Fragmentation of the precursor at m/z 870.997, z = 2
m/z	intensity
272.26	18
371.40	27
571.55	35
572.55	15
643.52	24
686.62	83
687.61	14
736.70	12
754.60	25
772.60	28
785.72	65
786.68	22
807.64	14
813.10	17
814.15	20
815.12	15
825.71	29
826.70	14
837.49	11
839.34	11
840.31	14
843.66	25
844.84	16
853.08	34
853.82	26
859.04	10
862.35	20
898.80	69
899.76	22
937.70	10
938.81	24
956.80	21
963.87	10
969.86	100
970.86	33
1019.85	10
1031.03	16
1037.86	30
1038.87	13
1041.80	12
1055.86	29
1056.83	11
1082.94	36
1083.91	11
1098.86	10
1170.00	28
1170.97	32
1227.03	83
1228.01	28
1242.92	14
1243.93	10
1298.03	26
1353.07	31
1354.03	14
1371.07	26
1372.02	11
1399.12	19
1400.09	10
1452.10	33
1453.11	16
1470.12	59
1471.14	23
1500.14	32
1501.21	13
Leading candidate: LQTTAGSLALVDSIVPR
Match confidence: confident, 99%
Modified residues: none
Calculated monoisotopic mass: 1739.9781 Da
Bonds covered: 13 of 16
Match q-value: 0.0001
Observed mass: 1739.979 Da
Order not fixed by the main ion series: L1-Q2, S13-I14, P16-R17
Ion assignments:
272.26	18	none
371.40	27	y3
571.55	35	y5
572.55	15	b6
643.52	24	none
686.62	83	y6
687.61	14	y6 isotope
736.70	12	none
754.60	25	b8-H2O
772.60	28	b8
785.72	65	y7
786.68	22	y7 isotope
807.64	14	none
813.10	17	none
814.15	20	none
815.12	15	none
825.71	29	b9-H2O
826.70	14	none
837.49	11	none
839.34	11	none
840.31	14	none
843.66	25	b9
844.84	16	b9 isotope
853.08	34	none
853.82	26	none
859.04	10	none
862.35	20	p-H2O²⁺
898.80	69	y8
899.76	22	y8 isotope
937.70	10	none
938.81	24	b10-H2O
956.80	21	b10
963.87	10	none
969.86	100	y9
970.86	33	y9 isotope
1019.85	10	none
1031.03	16	none
1037.86	30	b11-H2O
1038.87	13	none
1041.80	12	none
1055.86	29	b11
1056.83	11	b11 isotope
1082.94	36	y10
1083.91	11	y10 isotope
1098.86	10	none
1170.00	28	y11
1170.97	32	b12
1227.03	83	y12
1228.01	28	y12 isotope
1242.92	14	none
1243.93	10	none
1298.03	26	y13
1353.07	31	b14-H2O
1354.03	14	none
1371.07	26	b14
1372.02	11	b14 isotope
1399.12	19	y14
1400.09	10	y14 isotope
1452.10	33	b15-H2O
1453.11	16	b15-H2O isotope
1470.12	59	b15
1471.14	23	b15 isotope
1500.14	32	y15
1501.21	13	y15 isotope

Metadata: Organism(s): Selaginella moellendorffii. Sample details: run type: fraction series; material: green tissue; extract: native protein extract, size exclusion chromatography; fraction: SEC fraction 26. enzyme=trypsin. Data were collected on Orbitrap Fusion Lumos. Fragment tolerance: 0.5 m/z.